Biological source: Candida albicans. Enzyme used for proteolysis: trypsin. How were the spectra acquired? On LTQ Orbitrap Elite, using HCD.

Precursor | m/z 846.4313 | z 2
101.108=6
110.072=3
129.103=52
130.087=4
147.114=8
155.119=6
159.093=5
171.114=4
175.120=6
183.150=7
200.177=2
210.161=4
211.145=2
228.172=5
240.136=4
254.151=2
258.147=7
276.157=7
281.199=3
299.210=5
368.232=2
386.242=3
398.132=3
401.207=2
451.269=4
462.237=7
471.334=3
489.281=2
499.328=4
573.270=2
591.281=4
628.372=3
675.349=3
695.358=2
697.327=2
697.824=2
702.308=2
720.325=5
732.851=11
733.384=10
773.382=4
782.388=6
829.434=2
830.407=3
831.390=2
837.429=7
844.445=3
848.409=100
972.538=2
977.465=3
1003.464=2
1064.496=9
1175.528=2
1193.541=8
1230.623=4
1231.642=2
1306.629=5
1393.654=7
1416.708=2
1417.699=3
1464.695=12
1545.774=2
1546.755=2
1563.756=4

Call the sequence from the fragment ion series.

The 2+ precursor at m/z 846.4313 corresponds to a neutral mass of 1690.848 Da.

y ladder as read from the C-terminus, with water plus a proton (19.018) as the base:
y1 147.114: +128.096 = K
y2 276.157: +129.043 = E
y3 462.237: +186.080 = W
y4 591.281: +129.044 = E
y5 720.325: +129.044 = E
y7 977.465: +257.140 = a gap that may be E + K, or R + T (this step gives no order)
y8 1064.496: +87.031 = S
y9 1193.541: +129.045 = E
y10 1306.629: +113.088 = L/I
y11 1393.654: +87.025 = S
y12 1464.695: +71.041 = A
y13 1563.756: +99.061 = V
MH+ exceeds the last y ion by 128.10, corresponding to K

We read the b series from the N-terminus, starting from a proton (1.007):
b2 228.172: +227.165 = a gap that may be K + V (this step gives no order)
b3 299.210: +71.038 = A
b4 386.242: +87.032 = S
b5 499.328: +113.086 = L/I
b6 628.372: +129.044 = E
b8 844.445: +216.073 = a gap that may be D + T, or E + S (this step gives no order)
b9 972.538: +128.093 = K
b11 1230.623: +258.085 = tentatively E + E
b12 1416.708: +186.085 = W
Beyond the last b ion, up to the whole peptide (MH+, less water): 257.14 = a gap that may be E + K, or R + T (this step gives no order)

Across the two ladders, b 844.445 to the complement of y 977.465: 129.05 = E

The peptide comes out as KVASLESEKEEWEK, calculated mass 1690.841 Da. The ladders do not distinguish L from I.

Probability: 0.99
Marked peaks: y1 (147.114), y2 (276.157), y3 (462.237), y4 (591.281), y5 (720.325), y7 (977.465), y8 (1064.496), y9 (1193.541), y10 (1306.629), y11 (1393.654), y11^2+ (697.327), y12 (1464.695), y12^2+ (732.851), y13 (1563.756), y13^2+ (782.388), b2 (228.172), b3 (299.210), b4 (386.242), b5 (499.328), b6 (628.372), b8 (844.445), b9 (972.538), b11 (1230.623), b12 (1416.708), b13^2+ (773.382), y1-H2O (129.103), y1-NH3 (130.087), y2-H2O (258.147), y4-H2O (573.270), y5-H2O (702.308), y6-H2O (830.407), y6-NH3 (831.390), y9-H2O (1175.528), b2-H2O (210.161), b2-NH3 (211.145), b3-H2O (281.199), b4-H2O (368.232), a1 (101.108), a2 (200.177), a5 (471.334), precursor-H2O^2+ (837.429), int. VA (171.114), int. ASLE (401.207), immonium W (159.093), y11^2+ isotope (697.824), b12 isotope (1417.699)